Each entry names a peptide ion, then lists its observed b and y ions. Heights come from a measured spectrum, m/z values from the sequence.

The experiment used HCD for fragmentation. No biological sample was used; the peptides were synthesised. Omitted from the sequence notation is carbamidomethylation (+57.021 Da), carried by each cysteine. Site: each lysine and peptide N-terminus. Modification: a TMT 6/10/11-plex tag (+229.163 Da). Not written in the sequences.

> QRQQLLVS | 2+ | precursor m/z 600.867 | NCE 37
205.12	7	y2
358.23	3	b1
385.73	22	b4(2+)
442.27	59	b5(2+)
498.81	100	b6(2+)
514.33	3	b2
548.35	45	b7(2+)
642.39	2	b3
770.45	3	b4
843.50	2	y7
883.53	10	b5
996.62	10	b6

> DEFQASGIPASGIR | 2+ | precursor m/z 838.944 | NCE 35
175.12	93	y1
288.20	6	y2
345.20	100	b1
429.25	1	y9(2+)
432.26	12	y4
474.24	98	b2
503.29	5	y5
600.35	71	y6
621.31	44	b3
713.43	6	y7
749.37	44	b4
770.45	17	y8
820.40	28	b5
857.48	28	y9
907.44	16	b6
928.52	29	y10
964.46	51	b7
1056.58	18	y11
1077.54	38	b8
1203.65	19	y12
1245.63	2	b10
1332.69	20	y13
1389.68	2	b12
1502.77	8	b13

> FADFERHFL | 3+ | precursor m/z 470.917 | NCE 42
132.10	9	y1
279.17	9	y2
377.24	48	b1
416.23	4	y3
448.28	31	b2
498.26	57	b6(2+)
563.30	100	b3
566.79	4	b7(2+)
572.33	6	y4
701.37	5	y5
710.37	15	b4
839.41	17	b5
848.44	2	y6
963.47	2	y7
995.51	3	b6
1034.51	1	y8

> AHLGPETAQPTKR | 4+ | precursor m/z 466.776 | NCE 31
175.12	34	y1
219.64	17	b2(2+)
276.18	9	b3(2+)
301.21	20	b1
304.69	26	b4(2+)
365.74	7	y4(2+)
417.74	5	b6(2+)
419.58	45	y9(3+)
429.77	4	y5(2+)
438.27	100	b2
438.58	5	y10(3+)
465.29	17	y6(2+)
468.26	6	b7(2+)
515.81	48	y7(2+)
551.35	13	b3
580.34	47	y8(2+)
608.37	23	b4
628.86	73	y9(2+)
657.37	93	y10(2+)
713.91	7	y11(2+)
730.48	5	y4